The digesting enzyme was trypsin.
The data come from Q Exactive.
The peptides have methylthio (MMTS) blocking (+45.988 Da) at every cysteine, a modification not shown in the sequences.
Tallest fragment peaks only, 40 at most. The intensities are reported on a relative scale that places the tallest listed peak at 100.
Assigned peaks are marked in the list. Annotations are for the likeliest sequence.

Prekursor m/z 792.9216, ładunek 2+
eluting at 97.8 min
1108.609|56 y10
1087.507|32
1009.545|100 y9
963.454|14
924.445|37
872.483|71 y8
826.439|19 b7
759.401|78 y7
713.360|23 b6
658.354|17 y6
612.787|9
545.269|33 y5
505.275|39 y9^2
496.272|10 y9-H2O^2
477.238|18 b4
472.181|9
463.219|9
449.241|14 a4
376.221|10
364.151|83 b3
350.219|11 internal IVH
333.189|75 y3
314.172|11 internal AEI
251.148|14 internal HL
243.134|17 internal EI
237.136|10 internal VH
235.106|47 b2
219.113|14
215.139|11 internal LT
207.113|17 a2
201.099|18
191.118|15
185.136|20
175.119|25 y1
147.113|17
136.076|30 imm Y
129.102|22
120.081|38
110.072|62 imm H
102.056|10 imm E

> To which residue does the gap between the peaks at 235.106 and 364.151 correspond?
The observed gap, 129.045, agrees with the residue mass of glutamate (E), 129.043.

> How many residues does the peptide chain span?
14 residues in total.

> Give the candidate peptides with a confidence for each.
YAEIVHLTLPDGTR, firm

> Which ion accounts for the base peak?
m/z 1009.545: y9, the last 9 residues (HLTLPDGTR), charge 1+.

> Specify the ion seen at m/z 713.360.
It is b6 at m/z 713.360: the first 6 residues (YAEIVH), charge 1+.